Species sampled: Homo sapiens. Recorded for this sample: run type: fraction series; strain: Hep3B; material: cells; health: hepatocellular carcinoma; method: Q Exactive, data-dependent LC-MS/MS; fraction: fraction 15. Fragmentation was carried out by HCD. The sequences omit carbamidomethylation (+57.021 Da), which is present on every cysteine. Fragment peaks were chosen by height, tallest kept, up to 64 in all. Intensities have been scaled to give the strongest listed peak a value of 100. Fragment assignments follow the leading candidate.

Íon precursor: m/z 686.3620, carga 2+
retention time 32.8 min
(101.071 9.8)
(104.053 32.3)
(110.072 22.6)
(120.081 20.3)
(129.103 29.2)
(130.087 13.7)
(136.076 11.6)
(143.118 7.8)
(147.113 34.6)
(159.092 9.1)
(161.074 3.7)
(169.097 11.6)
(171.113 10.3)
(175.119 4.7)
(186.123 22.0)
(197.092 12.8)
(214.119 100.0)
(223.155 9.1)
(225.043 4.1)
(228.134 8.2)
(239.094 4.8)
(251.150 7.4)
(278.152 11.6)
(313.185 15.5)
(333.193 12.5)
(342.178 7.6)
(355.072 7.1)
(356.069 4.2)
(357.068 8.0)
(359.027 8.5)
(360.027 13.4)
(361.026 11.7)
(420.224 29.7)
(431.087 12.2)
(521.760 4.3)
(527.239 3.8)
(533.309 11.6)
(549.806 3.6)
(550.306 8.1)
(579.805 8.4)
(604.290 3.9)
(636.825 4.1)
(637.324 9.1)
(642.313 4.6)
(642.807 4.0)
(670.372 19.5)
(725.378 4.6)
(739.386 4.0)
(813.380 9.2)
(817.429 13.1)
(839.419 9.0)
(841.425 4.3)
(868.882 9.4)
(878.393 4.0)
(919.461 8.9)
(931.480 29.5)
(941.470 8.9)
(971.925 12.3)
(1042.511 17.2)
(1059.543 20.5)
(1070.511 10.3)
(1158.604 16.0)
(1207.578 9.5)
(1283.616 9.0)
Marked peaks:
- b2, 214.12
- y1, 147.11
- y3, 420.22
- y7, 931.48
- y1-H2O, 129.10
- imm(H), 110.07
- a2, 186.12
- y8, 1059.54
- imm(F), 120.08
- y5, 670.37
- y8-NH3, 1042.51
- y9, 1158.60
- b3, 313.19
- y1-NH3, 130.09
- y6, 817.43
- b2-NH3, 197.09
- y2, 333.19
- y4, 533.31
- imm(Q), 101.07
- int(HI-CO), 223.16
- imm(W), 159.09
- b7, 839.42
- y9++, 579.81
- int(VQ), 228.13
- int(NVQ), 342.18
- int(HI), 251.15
- y8-NH3++, 521.76
- y10++, 636.83
- int(QNFH), 527.24
Candidate sequences:
1. VNVQNFHISWK, confident, 99%
PTMs: none
Elemental formula: C64H94N18O16
Mass error: -0.1 ppm
Intensity explained: 64%
Cleavages seen: 10 of 10
Protein match: Alpha-actinin-4 (ACTN4, O43707)
Position in protein: 183-193
Species: Homo sapiens
Order not fixed by the main ion series: none